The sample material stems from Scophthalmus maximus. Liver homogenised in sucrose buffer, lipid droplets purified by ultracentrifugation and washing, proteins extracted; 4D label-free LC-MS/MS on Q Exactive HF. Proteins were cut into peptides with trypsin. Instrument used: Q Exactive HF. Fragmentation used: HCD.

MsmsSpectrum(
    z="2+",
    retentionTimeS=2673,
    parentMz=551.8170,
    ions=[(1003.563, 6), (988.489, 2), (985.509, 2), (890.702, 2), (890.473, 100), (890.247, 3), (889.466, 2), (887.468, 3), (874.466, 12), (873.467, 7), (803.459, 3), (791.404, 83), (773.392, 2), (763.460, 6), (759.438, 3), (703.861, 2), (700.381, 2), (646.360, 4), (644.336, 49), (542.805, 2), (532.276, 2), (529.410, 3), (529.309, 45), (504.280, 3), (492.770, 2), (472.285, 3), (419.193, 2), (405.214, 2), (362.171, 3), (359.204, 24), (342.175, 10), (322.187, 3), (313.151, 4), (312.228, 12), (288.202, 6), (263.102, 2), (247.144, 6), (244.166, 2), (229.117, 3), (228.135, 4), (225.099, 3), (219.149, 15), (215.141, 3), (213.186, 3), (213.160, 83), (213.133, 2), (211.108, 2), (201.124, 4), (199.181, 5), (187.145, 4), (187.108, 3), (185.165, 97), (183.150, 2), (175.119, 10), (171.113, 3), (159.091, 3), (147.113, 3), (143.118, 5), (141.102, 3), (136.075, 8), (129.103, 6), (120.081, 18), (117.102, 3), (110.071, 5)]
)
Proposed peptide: VIVFDGIPSR - confident, 99%
Modified residues: none; Chemical formula: C51H83N13O14; Precursor error: +1.1 ppm; Explained intensity: 80%; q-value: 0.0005; Precursor neutral mass: 1101.619 Da
Assigned peaks:
120.081,Imm-F
143.118,internal GI-CO
171.113,internal GI
175.119,y1
185.165,a2
213.160,b2
219.149,internal VF-CO
247.144,internal VF
263.102,internal FD
312.228,b3
342.175,y3-NH3
359.204,y3
362.171,internal VFD
419.193,internal VFDG
472.285,y4
529.309,y5
644.336,y6
773.392,y7-H2O
791.404,y7
890.473,y8
1003.563,y9